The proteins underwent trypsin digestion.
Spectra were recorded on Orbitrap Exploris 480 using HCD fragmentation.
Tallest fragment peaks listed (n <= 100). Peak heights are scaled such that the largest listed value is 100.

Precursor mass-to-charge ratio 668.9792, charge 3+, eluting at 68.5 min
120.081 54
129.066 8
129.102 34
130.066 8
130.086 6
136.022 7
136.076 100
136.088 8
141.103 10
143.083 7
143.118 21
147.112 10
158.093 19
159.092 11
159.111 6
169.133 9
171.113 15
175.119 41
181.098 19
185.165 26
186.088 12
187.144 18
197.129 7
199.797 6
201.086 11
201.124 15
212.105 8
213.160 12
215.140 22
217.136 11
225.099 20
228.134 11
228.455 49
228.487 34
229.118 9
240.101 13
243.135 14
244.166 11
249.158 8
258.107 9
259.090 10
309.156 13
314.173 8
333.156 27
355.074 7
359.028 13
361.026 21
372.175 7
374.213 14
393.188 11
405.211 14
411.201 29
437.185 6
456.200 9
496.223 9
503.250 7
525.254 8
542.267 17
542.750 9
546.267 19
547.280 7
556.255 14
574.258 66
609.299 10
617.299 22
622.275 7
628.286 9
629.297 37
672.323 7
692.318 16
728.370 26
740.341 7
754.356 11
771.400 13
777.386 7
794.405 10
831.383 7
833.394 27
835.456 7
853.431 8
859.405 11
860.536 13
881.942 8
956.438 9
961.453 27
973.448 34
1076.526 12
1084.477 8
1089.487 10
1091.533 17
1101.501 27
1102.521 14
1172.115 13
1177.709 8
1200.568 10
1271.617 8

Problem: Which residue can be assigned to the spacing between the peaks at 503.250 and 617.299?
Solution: With a residue mass of 114.043, asparagine (N) matches the gap of 114.049.

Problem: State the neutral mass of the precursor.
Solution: Multiplying (m/z − 1.00728) by 3 gives a neutral mass of 2003.916 Da.

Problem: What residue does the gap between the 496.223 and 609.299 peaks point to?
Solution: Gap of 113.076 observed, consistent with residue mass 113.084 for leucine or isoleucine (L/I).

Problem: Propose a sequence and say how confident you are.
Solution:
  NAFYIGSYQQCINEAQR | secure, 99%

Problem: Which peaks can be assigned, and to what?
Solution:
- imm. Y, 136.076
- imm. F, 120.081
- y1, 175.119
- y8, 961.453
- y7, 833.394
- b3, 333.156
- y5, 617.299
- a2, 158.093
- y3, 374.213
- y5^2+, 309.156
- b2, 186.088
- b5, 609.299
- b4, 496.223
- y4, 503.250

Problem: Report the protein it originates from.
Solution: Coatomer subunit epsilon (COPE, O14579), residues 24 to 40.

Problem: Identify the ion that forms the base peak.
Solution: The m/z 136.076 peak is imm. Y, meaning the immonium ion of tyrosine.

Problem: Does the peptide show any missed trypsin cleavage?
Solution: Zero.